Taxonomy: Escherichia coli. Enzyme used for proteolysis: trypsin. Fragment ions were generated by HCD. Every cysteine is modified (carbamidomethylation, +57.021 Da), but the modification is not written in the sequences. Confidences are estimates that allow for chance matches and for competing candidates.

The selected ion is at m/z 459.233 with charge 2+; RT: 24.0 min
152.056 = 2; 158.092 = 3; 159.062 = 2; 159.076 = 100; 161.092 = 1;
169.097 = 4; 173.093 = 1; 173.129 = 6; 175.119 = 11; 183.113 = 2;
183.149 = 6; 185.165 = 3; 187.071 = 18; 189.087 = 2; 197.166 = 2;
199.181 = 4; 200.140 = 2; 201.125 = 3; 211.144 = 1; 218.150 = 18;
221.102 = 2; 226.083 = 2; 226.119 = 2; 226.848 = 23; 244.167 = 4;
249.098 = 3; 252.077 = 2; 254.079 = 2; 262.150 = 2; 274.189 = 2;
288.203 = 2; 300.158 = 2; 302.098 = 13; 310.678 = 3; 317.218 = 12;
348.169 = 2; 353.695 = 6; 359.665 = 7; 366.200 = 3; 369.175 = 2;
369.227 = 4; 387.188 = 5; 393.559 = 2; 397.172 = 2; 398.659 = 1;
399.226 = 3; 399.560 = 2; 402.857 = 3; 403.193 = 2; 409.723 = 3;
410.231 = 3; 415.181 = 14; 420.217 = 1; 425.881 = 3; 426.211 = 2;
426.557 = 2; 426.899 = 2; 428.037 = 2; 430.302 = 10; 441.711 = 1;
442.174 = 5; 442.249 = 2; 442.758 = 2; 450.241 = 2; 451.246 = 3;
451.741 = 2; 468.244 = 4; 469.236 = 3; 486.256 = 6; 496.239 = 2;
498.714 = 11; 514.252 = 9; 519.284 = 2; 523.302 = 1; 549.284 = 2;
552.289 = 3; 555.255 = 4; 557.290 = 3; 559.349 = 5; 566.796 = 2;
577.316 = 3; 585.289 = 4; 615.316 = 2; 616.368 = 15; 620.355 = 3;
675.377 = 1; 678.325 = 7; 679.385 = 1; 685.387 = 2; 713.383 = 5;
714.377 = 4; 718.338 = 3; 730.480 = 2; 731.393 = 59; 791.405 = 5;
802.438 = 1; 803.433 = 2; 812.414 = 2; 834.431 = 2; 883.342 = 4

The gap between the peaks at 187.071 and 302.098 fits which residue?
The observed gap, 115.027, agrees with the residue mass of asparagine (N) with deamidation, 115.027.

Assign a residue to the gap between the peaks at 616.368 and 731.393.
Between the peaks lies a gap of 115.025, matching asparagine (N) with deamidation, for which the residue mass is 115.027.

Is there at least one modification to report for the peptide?
Yes, report deamidation on N3.

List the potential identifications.
#1 DAN(+0.98)GELVAK - 0.99

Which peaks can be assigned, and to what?
  218.150 y2
  317.218 y3
  430.302 y4
  559.349 y5
  616.368 y6
  731.393 y7
  366.200 y7^2
  802.438 y8
  187.071 b2
  302.098 b3
  200.140 y2-H2O
  201.125 y2-NH3
  713.383 y7-H2O
  159.076 a2
  300.158 GEL internal
  399.226 GELV internal
  415.181 N(+0.98)GEL internal

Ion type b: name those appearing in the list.
b2 and b3.